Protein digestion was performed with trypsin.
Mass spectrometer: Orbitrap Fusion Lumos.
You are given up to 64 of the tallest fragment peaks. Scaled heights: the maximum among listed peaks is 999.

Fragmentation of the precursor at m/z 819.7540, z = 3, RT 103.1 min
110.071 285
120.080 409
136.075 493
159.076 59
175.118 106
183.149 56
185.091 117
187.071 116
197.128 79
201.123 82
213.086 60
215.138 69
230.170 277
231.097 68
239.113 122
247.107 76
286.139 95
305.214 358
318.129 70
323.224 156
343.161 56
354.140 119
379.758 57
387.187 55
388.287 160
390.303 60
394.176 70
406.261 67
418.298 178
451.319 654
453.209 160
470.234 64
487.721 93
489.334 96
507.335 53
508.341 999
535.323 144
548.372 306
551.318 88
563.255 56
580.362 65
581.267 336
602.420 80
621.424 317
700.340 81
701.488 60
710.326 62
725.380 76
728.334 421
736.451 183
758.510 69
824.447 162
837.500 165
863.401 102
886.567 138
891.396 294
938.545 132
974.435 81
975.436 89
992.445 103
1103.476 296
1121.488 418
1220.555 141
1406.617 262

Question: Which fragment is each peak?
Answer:
m/z 110.07: immonium H
m/z 120.08: immonium F
m/z 136.08: immonium Y
m/z 159.08: GE-CO internal
m/z 187.07: GE internal
m/z 197.13: IT-H2O internal
m/z 213.09: TE-H2O internal
m/z 215.14: IT internal
m/z 231.10: TE internal
m/z 239.11: b2
m/z 286.14: EVG internal
m/z 305.21: tag ion
m/z 318.13: TTD internal
m/z 343.16: DVQ internal
m/z 354.14: b3
m/z 387.19: TEVG internal
m/z 451.32: y1
m/z 453.21: b4
m/z 487.72: b8-H2O(2+)
m/z 508.34: y2
m/z 563.26: b5-H2O
m/z 581.27: b5
m/z 621.42: y3
m/z 700.34: a6
m/z 710.33: b6-H2O
m/z 728.33: b6
m/z 736.45: y4
m/z 837.50: y5
m/z 863.40: a7
m/z 891.40: b7
m/z 938.55: y6
m/z 974.44: b8-H2O
m/z 975.44: b8-H2O isotope
m/z 992.45: b8
m/z 1103.48: b9-H2O
m/z 1121.49: b9
m/z 1220.56: b10
m/z 1406.62: b12

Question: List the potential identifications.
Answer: HTDVQFYTEVGEITTDLGK(+304.21) [0.99]

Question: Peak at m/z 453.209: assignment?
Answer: You are looking at b4 at m/z 453.209, which corresponds to the first 4 residues (HTDV), charge 1+.

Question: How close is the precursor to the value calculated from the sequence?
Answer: Since the calculated m/z is 819.7538, the error works out to +0.2 ppm.